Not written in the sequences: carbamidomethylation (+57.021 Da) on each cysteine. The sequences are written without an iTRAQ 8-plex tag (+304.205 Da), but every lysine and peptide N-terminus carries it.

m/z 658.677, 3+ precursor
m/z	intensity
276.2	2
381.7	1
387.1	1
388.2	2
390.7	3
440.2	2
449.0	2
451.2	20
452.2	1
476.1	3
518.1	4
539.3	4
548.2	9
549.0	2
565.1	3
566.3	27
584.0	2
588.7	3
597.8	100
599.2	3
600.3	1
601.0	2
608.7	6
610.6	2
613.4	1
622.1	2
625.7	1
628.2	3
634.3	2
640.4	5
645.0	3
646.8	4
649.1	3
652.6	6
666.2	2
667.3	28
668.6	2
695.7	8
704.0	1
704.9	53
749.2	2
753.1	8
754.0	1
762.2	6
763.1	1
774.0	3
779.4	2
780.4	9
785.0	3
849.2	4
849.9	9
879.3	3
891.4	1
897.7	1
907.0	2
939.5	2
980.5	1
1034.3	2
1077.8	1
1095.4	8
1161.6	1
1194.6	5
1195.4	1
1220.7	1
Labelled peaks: 451.2 y1, 566.3 y2, 667.3 y3, 780.4 y4, 390.7 y4++, 879.3 b5, 1095.4 b7, 1194.6 b8, 597.8 b8++, 704.9 b10++, 762.2 b11++, 588.7 b8-H2O++, 695.7 b10-H2O++, 753.1 b11-H2O++, 652.6 precursor-H2O+++, 452.2 y1 M+1, 1195.4 b8 M+1
Potential peptides:
  NSEEDTDVITDK - 99%
Calculated monoisotopic mass: 1973.0051 Da
Intensity explained: 72%
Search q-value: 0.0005
Protein match: Lon protease homolog, mitochondrial (PIM1, P36775)
Protein positions: 229-240
Species: Saccharomyces cerevisiae
Neutral mass: 1973.009 Da
Stretches of unproven order: N1-D5, T6-D7

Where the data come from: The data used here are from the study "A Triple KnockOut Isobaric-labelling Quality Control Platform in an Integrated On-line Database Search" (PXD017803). Organism(s): Saccharomyces cerevisiae. Proteolytic enzyme: trypsin. MS/MS fragmentation: CID. Fragments were measured at unit resolution, so match them within 0.5 m/z.